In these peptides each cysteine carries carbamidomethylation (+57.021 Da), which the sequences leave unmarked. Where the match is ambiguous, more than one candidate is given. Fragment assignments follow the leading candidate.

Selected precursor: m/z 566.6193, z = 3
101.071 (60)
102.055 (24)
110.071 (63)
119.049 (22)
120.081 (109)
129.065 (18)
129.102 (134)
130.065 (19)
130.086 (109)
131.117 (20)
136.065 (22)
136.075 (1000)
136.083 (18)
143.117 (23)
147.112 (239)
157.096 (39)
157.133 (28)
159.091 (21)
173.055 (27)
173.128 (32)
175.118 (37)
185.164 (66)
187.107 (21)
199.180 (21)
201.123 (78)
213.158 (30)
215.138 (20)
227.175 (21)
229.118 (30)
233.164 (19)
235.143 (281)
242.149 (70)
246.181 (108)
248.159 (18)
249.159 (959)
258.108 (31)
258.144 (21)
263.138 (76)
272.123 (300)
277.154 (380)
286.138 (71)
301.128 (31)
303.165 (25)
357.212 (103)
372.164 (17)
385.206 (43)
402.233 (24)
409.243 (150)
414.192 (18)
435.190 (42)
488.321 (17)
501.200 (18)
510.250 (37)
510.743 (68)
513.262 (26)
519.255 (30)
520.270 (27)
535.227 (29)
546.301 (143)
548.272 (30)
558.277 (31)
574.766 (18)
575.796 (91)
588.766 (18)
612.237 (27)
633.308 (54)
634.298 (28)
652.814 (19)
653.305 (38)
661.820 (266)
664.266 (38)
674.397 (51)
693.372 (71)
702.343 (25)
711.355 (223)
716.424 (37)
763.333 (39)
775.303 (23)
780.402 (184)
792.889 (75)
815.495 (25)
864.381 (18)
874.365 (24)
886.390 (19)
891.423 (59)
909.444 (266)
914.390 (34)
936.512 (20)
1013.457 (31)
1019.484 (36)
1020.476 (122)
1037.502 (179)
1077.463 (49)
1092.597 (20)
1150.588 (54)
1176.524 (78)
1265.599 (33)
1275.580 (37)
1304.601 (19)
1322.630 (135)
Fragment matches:
- 147.112: y1
- 246.181: y2
- 409.243: y3
- 546.301: y4
- 693.372: y5
- 780.402: y6
- 909.444: y7
- 1037.502: y8
- 519.255: y8++
- 1150.588: y9
- 575.796: y9++
- 633.308: y10++
- 1322.630: y11
- 661.820: y11++
- 711.355: y12++
- 792.889: y13++
- 277.154: b2
- 548.272: b5
- 129.102: y1-H2O
- 130.086: y1-NH3
- 1019.484: y8-H2O
- 1020.476: y8-NH3
- 510.250: y8-H2O++
- 510.743: y8-NH3++
- 652.814: y11-H2O++
- 653.305: y11-NH3++
- 702.343: y12-H2O++
- 249.159: a2
- 157.096: int VG
- 173.055: int GD
- 201.123: int DL-CO
- 229.118: int DL
- 235.143: int YV-CO
- 242.149: int LQ
- 258.108: int QE
- 263.138: int YV
- 272.123: int VGD
- 286.138: int GDL
- 301.128: int HY
- 372.164: int SFH
- 385.206: int VGDL
- 535.227: int SFHY
- 101.071: imm(Q)
- 102.055: imm(E)
- 110.071: imm(H)
- 120.081: imm(F)
- 136.075: imm(Y)
Candidate: IYVGDLQESFHYVK
Assignment confidence: highly likely
Alternative assignments: none in contention
Modified residues: none
Mass error: -5.9 ppm

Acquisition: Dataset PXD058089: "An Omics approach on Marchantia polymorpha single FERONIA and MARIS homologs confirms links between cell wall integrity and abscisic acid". In terms of species, the sample is from Marchantia polymorpha. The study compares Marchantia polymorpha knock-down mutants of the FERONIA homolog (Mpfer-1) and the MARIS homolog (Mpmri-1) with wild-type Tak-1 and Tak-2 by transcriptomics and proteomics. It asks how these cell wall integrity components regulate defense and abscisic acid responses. Conditions of this sample: run type: fraction series; material: thallus with rhizoids; pooled conditions: Tak-1, Tak-2, Mpfer-1, Mpmri-1; extract: strong cation exchange fractionation; fraction: SCX fraction 8. Proteins were subjected to digestion with trypsin. Setup: Q Exactive Plus, HCD.